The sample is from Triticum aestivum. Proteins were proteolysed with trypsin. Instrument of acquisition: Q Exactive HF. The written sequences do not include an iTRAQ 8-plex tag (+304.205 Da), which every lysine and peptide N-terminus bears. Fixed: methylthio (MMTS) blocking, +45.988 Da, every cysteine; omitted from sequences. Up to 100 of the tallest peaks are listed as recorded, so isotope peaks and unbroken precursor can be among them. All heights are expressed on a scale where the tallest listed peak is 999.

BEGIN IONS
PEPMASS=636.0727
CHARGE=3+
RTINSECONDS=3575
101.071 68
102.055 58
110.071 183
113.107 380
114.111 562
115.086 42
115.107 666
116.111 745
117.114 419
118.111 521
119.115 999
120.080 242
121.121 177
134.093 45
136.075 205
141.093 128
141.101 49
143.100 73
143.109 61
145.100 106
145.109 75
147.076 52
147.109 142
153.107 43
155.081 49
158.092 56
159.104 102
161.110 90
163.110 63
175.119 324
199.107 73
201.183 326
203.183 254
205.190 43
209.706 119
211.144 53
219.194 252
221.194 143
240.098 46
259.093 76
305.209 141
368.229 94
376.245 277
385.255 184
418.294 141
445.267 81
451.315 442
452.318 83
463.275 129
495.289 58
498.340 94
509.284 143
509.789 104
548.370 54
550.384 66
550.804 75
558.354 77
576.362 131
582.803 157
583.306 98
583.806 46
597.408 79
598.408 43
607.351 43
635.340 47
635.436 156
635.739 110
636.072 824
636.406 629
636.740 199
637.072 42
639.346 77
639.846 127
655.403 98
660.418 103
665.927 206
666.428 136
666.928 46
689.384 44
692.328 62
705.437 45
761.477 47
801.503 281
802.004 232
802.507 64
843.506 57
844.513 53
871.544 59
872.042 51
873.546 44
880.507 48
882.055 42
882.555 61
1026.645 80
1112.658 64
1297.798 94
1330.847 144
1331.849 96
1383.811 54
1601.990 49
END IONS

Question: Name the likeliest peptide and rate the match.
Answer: ASLPGFKVLPLR
Est. probability: 99%

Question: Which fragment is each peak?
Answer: 175.119 (y1+), 385.255 (y3+), 498.340 (y4+), 597.408 (y5+), 1330.847 (y9+), 665.927 (y9++), 376.245 (b1+), 463.275 (b2+), 576.362 (b3+), 655.403 (b7++), 761.477 (b9++), 158.092 (y1-NH3+), 368.229 (y3-NH3+), 445.267 (b2-H2O+), 558.354 (b3-H2O+), 1601.990 (b10-NH3+), 801.503 (b10-NH3++), 548.370 (a3+), 636.072 (precursor+++), 305.209 (intact tag), 113.107 (reporter ion), 114.111 (reporter ion), 115.107 (reporter ion), 116.111 (reporter ion), 117.114 (reporter ion), 118.111 (reporter ion), 119.115 (reporter ion), 121.121 (reporter ion), 598.408 (y5+ M+1), 636.406 (precursor+++ M+1), 636.740 (precursor+++ M+2), 637.072 (precursor+++ M+3), 666.428 (y9++ M+1), 666.928 (y9++ M+2), 802.004 (b10-NH3++ M+1), 802.507 (b10-NH3++ M+2), 1331.849 (y9+ M+1)

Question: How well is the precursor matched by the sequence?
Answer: The m/z should be 636.0748 in theory, so the error is -3.3 ppm.

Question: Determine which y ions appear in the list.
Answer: y1, y3, y4, y5 and y9.

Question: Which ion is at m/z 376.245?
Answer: m/z 376.245: b1+, the first residue (A), charge 1+.